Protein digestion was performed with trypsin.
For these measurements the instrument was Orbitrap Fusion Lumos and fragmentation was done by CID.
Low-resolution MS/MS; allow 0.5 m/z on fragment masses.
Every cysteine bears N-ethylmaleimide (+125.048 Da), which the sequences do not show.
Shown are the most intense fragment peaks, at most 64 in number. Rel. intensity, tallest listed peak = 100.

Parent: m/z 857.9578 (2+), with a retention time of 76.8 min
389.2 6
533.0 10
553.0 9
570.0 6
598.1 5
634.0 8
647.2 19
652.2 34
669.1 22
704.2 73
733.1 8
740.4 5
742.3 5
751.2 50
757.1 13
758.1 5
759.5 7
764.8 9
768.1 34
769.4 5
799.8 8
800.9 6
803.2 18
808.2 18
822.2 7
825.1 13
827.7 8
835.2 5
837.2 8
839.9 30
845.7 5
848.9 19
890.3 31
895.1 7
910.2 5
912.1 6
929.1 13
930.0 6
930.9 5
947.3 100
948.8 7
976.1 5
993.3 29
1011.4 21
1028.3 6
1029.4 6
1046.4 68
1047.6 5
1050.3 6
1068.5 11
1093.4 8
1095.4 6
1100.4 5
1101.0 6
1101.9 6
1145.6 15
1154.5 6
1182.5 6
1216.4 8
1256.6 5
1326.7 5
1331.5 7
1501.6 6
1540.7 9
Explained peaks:
| m/z | ion |
|---|---|
| 389.2 | y3 +TLR |
| 533.0 | y5 +GS |
| 647.2 | y6 +N |
| 704.2 | y7 +G |
| 803.2 | y8 +V |
| 890.3 | y9 +S |
| 947.3 | y10 +G |
| 1046.4 | y11 +V |
| 1145.6 | y12 +V |
| 1216.4 | y13 +A |
| 1331.5 | y14 +D |
| 1501.6 | y16 +GL |
| 570.0 | b6 |
| 669.1 | b7 +V |
| 768.1 | b8 +V |
| 825.1 | b9 +G |
| 912.1 | b10 +S |
| 1011.4 | b11 +V |
| 1068.5 | b12 +G |
| 1182.5 | b13 +N |
| 1540.7 | b17 |
| 1028.3 | y11-H2O |
| 1029.4 | y11-NH3 |
| 553.0 | b6-NH3 |
| 652.2 | b7-NH3 |
| 808.2 | b9-NH3 |
| 895.1 | b10-NH3 |
| 993.3 | b11-H2O |
| 1050.3 | b12-H2O |
| 740.4 | a8 |
| 1154.5 | a13 |
| 751.2 | y16²⁺ or b8-NH3 |
| 848.9 | prec-H2O²⁺ |
| 1047.6 | y11 iso1 |
Proposed peptide: NVGLDAVVGSVGNGSTLR - 0.99
Mods: none | Formula: C71H123N23O26 | Theoretical neutral mass: 1713.9010 Da | Precursor error: +0.1 ppm | Backbone bonds with an ion: 13 of 17 | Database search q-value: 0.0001 | Precursor neutral mass: 1713.901 Da